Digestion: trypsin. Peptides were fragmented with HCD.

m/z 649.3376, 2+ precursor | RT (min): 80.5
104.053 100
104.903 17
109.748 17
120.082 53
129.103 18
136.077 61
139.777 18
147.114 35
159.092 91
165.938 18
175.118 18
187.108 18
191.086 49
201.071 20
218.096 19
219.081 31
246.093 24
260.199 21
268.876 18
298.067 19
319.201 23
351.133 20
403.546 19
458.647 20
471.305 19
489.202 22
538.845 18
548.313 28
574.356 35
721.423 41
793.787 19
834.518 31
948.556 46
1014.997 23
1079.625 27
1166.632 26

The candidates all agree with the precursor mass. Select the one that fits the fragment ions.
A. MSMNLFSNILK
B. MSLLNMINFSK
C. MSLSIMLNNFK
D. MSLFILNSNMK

Choice A (MSMNLFSNILK). Per candidate, the matched b and y ions number 8 for A, 3 for B, 3 for C and 3 for D.

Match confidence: 99%
Peak identities:
* 147.114 = y1
* 260.199 = y2
* 574.356 = y5
* 721.423 = y6
* 834.518 = y7
* 948.556 = y8
* 1166.632 = y10
* 219.081 = b2
* 129.103 = y1-H2O
* 201.071 = b2-H2O
* 191.086 = a2
* 218.096 = internal MN-CO
* 246.093 = internal MN
* 104.053 = M immonium
* 120.082 = F immonium